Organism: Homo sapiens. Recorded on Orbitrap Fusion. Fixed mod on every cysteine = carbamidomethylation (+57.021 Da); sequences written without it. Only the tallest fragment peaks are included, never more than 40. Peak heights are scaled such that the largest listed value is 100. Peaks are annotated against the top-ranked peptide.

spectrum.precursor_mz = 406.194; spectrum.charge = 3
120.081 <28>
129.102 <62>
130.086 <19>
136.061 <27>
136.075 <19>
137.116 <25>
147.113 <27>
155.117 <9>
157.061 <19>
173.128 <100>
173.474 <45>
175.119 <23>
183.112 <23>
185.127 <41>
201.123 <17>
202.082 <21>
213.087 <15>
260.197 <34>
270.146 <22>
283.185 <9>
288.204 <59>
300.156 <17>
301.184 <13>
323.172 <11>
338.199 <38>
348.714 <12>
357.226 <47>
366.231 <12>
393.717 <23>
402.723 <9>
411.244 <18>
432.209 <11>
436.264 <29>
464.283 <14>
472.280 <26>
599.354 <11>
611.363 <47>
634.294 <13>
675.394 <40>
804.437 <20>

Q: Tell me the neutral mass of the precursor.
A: The value is 1215.560 Da, the product of (m/z − 1.00728) and 3.

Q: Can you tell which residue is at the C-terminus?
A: That is arginine (R).

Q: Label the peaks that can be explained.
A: y1 +R[Label:13C(6)15N(4)] (185.127), y2 +D (300.156), y3 +K[Label:13C(6)15N(2)] (436.264), b2 +SN (202.082), y6-H3PO4 (675.394), y6-H3PO4²⁺ (338.199), y7-H3PO4 (804.437), y7-H3PO4²⁺ (402.723)

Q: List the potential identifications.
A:
1) SNLEGS[Phospho]LK[Label:13C(6)15N(2)]DR[Label:13C(6)15N(4)] (confident, 99%)

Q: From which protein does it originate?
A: Chromodomain-helicase-DNA-binding protein 1 (CHD1, O14646), residues 1617 to 1626.